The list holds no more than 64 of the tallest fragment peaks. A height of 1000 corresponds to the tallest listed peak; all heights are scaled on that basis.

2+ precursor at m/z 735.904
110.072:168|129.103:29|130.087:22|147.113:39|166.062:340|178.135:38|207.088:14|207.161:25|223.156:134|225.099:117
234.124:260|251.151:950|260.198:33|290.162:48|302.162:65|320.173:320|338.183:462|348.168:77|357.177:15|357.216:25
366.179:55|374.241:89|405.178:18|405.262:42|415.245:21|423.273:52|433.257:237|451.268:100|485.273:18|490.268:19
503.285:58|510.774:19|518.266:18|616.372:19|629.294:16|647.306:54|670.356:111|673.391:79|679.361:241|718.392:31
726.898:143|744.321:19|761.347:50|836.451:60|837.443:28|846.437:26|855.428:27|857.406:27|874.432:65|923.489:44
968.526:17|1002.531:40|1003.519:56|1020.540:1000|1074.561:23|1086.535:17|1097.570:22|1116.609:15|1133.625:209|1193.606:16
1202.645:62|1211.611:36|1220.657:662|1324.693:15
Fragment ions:
y1 +K 147.113
y2 +L 260.198
y3 +N 374.241
y4 +E 503.285
y5 +L 616.372
y6 +G 673.391
y7 +Y 836.451
y8 +S 923.489
y9 +P 1020.540
y9(2+) 510.774
y10 +L 1133.625
y11 +S 1220.657
y12(2+) +H 679.361
b2 +IH 251.151
b3 +S 338.183
b4 +L 451.268
b9 968.526
b10 +E 1097.570
b11 +N 1211.611
b12 +L 1324.693
y1-18 129.103
y1-17 130.087
y3-17 357.216
y4-18 485.273
y9-18 1002.531
y9-17 1003.519
y11-18 1202.645
y12-18(2+) 670.356
b3-18 320.173
b4-18 433.257
b11-18 1193.606
a2 223.156
a4 423.273
precursor-18(2+) 726.898
internal HS-18 207.088
internal HS 225.099
internal LEN 357.177
internal PSYG 405.178
internal PSYGL 518.266
internal PSYGLE 647.306
Imm-H 110.072
Sequences that fit:
1) IHSLPSYGLENLK: confident, 99%
PTMs: none
Chemical formula: C67H107N17O20
Theoretical neutral mass: 1469.7878 Da
Matched intensity: 81%
Bonds covered: 12 of 12
From protein: Follicle-stimulating hormone receptor (FSHR, P23945)
Position in protein: 230-242
Observed mass: 1469.793 Da

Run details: Taxon: Homo sapiens. The sample was digested using trypsin. The spectra were recorded with HCD fragmentation.